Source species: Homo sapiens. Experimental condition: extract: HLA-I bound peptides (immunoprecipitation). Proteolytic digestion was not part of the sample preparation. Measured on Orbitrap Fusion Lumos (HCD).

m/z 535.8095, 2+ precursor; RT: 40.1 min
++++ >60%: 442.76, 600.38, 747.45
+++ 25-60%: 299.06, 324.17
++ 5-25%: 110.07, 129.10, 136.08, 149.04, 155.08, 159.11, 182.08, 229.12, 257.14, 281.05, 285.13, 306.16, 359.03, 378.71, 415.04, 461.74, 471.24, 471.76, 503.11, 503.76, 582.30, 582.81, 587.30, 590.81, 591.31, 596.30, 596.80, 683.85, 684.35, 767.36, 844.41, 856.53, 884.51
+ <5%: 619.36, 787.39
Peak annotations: y5 at 600.38, y6 at 747.45, y7 at 884.51, y7^2 at 442.76, b3 at 324.17, b4 at 471.24, y1-H2O at 129.10, b3-H2O at 306.16, a2 at 159.11, int HF-CO at 257.14, int HF at 285.13, Imm-H at 110.07
Putative peptide: SVHFPLRSK (probable)
Calculated mass: 1069.6033 Da | Error: +1.1 ppm | Share of listed intensity explained: 58% | Cleavages seen: 3 of 8 | Protein: Bridge-like lipid transfer protein family member 1 (BLTP1, Q2LD37) | Position in protein: 2078-2086 | Precursor neutral mass: 1069.604 Da